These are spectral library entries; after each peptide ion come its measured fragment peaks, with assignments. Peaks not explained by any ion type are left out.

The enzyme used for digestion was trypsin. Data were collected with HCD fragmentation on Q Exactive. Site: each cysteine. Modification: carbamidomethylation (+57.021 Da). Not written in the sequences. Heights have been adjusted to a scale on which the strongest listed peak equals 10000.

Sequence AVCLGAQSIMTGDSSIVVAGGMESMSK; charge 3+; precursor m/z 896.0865
104.053;966 "Imm-M"
130.086;823 "y1-NH3"
133.043;1000 "Imm-C(cam)"
143.119;1040 "a2"
147.113;1132 "y1"
171.113;1224 "b2"
173.129;1036 "internal-SI-CO"
201.123;1312 "internal-SI"
234.146;1416 "y2"
331.144;3054 "b3"
405.143;929 "internal-MTGD"
444.230;1070 "b4"
452.216;1973 "y4"
572.289;1641 "b6"
700.345;1450 "b7"
712.309;992 "y6"
769.327;3352 "y7"
787.376;1995 "b8"
826.342;10000 "y8"
882.450;1260 "b9-H2O"
900.456;1382 "b9"
996.451;6670 "y10"
1031.500;1554 "b10"
1095.514;4648 "y11"
1132.541;985 "b11"
1208.612;598 "y12"
1460.653;1302 "b15-H2O"
Confidence in the match: almost certain, 99%